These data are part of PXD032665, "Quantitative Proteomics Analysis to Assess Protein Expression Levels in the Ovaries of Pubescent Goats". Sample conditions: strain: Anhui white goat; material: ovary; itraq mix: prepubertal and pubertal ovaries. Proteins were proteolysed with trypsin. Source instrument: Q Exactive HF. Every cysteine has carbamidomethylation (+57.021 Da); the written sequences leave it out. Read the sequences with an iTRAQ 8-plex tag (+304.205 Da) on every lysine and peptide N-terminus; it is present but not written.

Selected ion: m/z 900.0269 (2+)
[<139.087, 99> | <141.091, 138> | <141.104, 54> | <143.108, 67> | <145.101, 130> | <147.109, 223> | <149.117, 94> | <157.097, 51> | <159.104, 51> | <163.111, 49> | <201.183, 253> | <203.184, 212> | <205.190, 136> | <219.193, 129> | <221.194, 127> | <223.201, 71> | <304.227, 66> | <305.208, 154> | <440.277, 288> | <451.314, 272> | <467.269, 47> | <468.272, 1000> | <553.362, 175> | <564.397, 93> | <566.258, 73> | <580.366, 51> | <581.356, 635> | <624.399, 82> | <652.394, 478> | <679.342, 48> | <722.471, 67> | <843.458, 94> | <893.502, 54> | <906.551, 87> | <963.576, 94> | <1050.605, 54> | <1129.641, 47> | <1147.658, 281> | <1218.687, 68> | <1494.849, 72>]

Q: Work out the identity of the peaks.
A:
451.314	y1 +K
564.397	y2 +L
722.471	y4 +GT
906.551	y6 +PS
963.576	y7 +G
1050.605	y8 +S
1147.658	y9 +P
1218.687	y10 +A
468.272	b1 +Y
581.356	b2 +L
652.394	b3 +A
893.502	b6 +PSG
1129.641	y9-H2O
440.277	a1
553.362	a2
624.399	a3
305.208	cleaved tag

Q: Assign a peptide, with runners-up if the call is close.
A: YLAPSGPSGTLK
Assignment confidence: 99%
Other possibilities: none in contention

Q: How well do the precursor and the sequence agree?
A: From the calculated m/z, 900.0298, an error of -3.2 ppm follows.

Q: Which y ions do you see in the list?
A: y1, y2, y4, y6, y7, y8, y9 and y10.